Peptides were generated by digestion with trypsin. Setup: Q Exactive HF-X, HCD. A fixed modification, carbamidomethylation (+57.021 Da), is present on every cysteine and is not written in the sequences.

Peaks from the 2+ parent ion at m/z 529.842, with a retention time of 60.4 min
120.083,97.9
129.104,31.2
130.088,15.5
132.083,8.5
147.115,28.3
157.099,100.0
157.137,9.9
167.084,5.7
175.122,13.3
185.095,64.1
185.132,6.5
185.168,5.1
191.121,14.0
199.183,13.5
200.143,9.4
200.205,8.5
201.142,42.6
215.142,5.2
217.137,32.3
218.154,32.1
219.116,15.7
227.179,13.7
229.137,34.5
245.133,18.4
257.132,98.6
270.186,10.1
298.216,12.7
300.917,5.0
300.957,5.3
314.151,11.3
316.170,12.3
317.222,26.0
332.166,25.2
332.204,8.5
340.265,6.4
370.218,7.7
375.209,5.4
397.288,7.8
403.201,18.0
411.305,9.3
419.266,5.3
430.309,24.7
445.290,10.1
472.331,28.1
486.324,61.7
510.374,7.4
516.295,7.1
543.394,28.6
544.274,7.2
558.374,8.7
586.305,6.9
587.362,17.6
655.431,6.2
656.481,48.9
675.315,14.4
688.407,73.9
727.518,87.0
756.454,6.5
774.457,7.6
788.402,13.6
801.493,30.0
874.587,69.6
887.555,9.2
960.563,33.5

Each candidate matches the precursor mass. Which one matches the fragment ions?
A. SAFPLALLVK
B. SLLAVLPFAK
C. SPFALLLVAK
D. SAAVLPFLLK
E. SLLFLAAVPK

C, i.e. SPFALLLVAK.

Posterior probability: 0.99
Peak annotations:
120.083,imm(F)
129.104,y1-H2O
130.088,y1-NH3
147.115,y1
157.099,a2
157.137,internal AL-CO
167.084,b2-H2O
185.095,b2
185.132,internal AL
191.121,internal FA-CO
199.183,internal LL-CO
200.143,y2-H2O
217.137,internal PF-CO
218.154,y2
219.116,internal FA
227.179,internal LL
245.133,internal PF
298.216,internal ALL
314.151,b3-H2O
316.170,internal PFA
317.222,y3
332.166,b3
332.204,internal FAL
340.265,internal LLL
375.209,a4
397.288,internal LLVA
403.201,b4
411.305,internal ALLL
430.309,y4
445.290,internal FALL
486.324,y9^2
543.394,y5
655.431,internal PFALLL
656.481,y6
727.518,y7
874.587,y8